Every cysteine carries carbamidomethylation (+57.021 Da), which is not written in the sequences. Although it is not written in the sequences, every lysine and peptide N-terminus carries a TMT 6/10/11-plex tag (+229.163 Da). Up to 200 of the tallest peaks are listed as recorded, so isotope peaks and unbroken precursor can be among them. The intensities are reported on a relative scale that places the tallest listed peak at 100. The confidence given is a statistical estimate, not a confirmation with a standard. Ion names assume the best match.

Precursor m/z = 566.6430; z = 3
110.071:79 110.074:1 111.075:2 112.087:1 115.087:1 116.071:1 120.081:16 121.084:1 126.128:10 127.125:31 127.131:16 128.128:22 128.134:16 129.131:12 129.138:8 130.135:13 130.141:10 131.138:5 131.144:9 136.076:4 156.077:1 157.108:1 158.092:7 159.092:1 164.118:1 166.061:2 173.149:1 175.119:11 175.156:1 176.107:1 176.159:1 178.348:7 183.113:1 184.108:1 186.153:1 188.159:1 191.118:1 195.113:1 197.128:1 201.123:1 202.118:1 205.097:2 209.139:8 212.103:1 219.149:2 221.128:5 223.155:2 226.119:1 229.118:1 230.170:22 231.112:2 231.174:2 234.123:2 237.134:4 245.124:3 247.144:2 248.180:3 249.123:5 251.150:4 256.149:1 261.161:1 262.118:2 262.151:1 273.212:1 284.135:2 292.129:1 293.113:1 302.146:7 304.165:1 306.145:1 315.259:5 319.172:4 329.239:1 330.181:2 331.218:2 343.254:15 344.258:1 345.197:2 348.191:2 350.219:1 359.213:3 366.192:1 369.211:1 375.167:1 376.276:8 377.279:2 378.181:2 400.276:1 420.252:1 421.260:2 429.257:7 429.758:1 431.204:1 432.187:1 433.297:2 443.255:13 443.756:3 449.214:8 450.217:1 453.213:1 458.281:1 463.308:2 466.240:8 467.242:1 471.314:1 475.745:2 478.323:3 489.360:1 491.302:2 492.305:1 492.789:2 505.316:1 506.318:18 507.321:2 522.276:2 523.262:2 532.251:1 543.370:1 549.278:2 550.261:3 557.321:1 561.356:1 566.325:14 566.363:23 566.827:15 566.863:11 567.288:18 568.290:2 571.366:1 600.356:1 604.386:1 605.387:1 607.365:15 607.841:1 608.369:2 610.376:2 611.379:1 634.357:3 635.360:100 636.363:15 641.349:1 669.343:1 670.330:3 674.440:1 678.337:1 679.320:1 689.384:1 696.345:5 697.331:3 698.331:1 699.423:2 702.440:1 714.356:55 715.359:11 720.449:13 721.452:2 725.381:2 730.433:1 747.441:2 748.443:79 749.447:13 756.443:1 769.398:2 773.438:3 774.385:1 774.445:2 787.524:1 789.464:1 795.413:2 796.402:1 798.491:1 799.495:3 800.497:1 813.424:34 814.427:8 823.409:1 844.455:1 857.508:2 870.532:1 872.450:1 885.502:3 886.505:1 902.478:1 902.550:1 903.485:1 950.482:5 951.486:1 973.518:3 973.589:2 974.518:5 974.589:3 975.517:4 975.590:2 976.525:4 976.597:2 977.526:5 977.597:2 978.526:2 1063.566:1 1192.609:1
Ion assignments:
635.36	b3
110.07	immonium H
748.44	b4
714.36	y6
813.42	y7
127.13	reporter ion
230.17	whole tag
128.13	reporter ion
506.32	b2
127.13	reporter ion
128.13	reporter ion
120.08	immonium F
636.36	b3 iso1
607.37	a3
343.25	b1
749.45	b4 iso1
720.45	a4
443.26	b5^2
130.14	reporter ion
129.13	reporter ion
715.36	y6 iso1
175.12	y1
130.14	reporter ion
126.13	reporter ion
131.14	reporter ion
129.14	reporter ion
814.43	y7 iso1
466.24	y4
209.14	int HV-CO
449.21	y4-NH3
302.15	y3-NH3
158.09	y1-NH3
696.35	y6-H2O
315.26	a1
131.14	reporter ion
950.48	y8
221.13	int FT-CO
249.12	int FT
237.13	int HV
136.08	immonium Y
251.15	int LH
319.17	y3
245.12	y2-NH3
885.50	b5
697.33	y6-NH3
478.32	a2
550.26	y5-NH3
443.76	b5^2 iso1
231.11	int FT-H2O
247.14	int VF
348.19	int VFT
608.37	a3 iso1
857.51	a5
795.41	y7-H2O
219.15	int VF-CO
721.45	a4 iso1
507.32	b2 iso1
492.79	b6^2
111.08	immonium H iso1
231.17	whole tag iso1
330.18	int VFT-H2O
223.16	int LH-CO
475.75	y8^2
549.28	y5-H2O
205.10	int FG
306.15	int TFG
730.43	b4-H2O
112.09	immonium R-NH3
292.13	int FGS
121.08	immonium F iso1
951.49	y8 iso1
344.26	b1 iso1
467.24	y4 iso1
262.15	y2
607.84	b8-H2O^2
1063.57	y9
678.34	y11^2
450.22	y4-NH3 iso1
350.22	int LHV
293.11	int YE
796.40	y7-NH3
453.21	int FTFG
886.51	b5 iso1
157.11	y1-H2O
698.33	y6-NH3 iso1
1192.61	y10
557.32	b7-H2O^2
Rank 1: LYELHVFTFGSR [99%]
Modifications: only the fixed ones
Error: -4.0 ppm
Explained intensity: 76%
Precursor neutral mass: 1696.907 Da

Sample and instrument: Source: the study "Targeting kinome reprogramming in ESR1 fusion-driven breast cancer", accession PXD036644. Organisms in this study: Homo sapiens and Mus musculus. The sample: material: patient-derived xenograft tumor; clinical group: ER-positive breast cancer; fraction: 05. The digesting enzyme was trypsin. MS2 spectra: HCD, acquired on LTQ Orbitrap.